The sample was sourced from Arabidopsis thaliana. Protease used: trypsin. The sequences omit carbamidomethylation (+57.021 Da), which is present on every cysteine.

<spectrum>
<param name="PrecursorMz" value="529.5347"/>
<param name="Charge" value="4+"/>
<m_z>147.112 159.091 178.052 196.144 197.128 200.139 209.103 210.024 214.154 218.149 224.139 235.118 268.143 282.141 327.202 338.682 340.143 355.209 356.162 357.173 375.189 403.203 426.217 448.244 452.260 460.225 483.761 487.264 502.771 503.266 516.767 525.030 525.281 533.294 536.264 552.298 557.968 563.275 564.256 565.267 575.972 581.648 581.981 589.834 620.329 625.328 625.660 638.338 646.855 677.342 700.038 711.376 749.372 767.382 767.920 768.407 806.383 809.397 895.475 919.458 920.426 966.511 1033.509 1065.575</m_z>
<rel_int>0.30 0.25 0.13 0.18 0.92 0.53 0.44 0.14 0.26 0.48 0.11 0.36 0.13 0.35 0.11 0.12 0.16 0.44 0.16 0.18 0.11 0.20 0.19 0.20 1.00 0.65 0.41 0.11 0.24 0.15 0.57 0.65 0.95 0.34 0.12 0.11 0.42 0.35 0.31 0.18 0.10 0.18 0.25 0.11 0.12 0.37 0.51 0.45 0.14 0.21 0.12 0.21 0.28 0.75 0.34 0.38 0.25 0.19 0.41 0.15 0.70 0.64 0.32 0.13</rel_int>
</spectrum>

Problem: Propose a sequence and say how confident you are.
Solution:
1. QLMAHLENLVAKEWPHAK - 0.99

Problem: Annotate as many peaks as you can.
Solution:
- y1 +K, 147.112
- y2 +A, 218.149
- y3 +H, 355.209
- y4 +P, 452.260
- y5 +W, 638.338
- y6 +E, 767.382
- y7 +K, 895.475
- y7(2+), 448.244
- y8 +A, 966.511
- y8(2+), 483.761
- y9 +V, 1065.575
- y9(2+), 533.294
- y10(2+) +L, 589.834
- y11(2+) +N, 646.855
- y12(2+) +E, 711.376
- y13(2+) +L, 767.920
- y14(3+) +H, 557.968
- y15(3+) +A, 581.648
- y16(3+) +M, 625.328
- y2-H2O, 200.139
- y6-H2O, 749.372
- y6-H2O(2+), 375.189
- b2-H2O, 224.139
- b3-NH3, 356.162
- b4-H2O, 426.217
- b5-H2O, 563.275
- b5-NH3, 564.256
- b5-H2O(2+), 282.141
- b6-NH3, 677.342
- b6-H2O(2+), 338.682
- b7-NH3, 806.383
- b7-H2O(2+), 403.203
- b8-NH3, 920.426
- b8-H2O(2+), 460.225
- b9-NH3, 1033.509
- b9-H2O(2+), 516.767
- a2, 214.154
- p-H2O(4+), 525.030
- p-NH3(4+), 525.281
- internal AH, 209.103
- internal PH, 235.118
- internal NLV, 327.202
- internal MAH, 340.143
- internal LEN, 357.173
- imm(W), 159.091
- y15(3+) M+1, 581.981
- y16(3+) M+1, 625.660

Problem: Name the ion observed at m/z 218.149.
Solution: Ion: y2. m/z: 218.149. Corresponds to the last 2 residues (AK), charge 1+.

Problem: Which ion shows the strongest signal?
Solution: Identity of m/z 452.260: y4 - the last 4 residues (PHAK), charge 1+.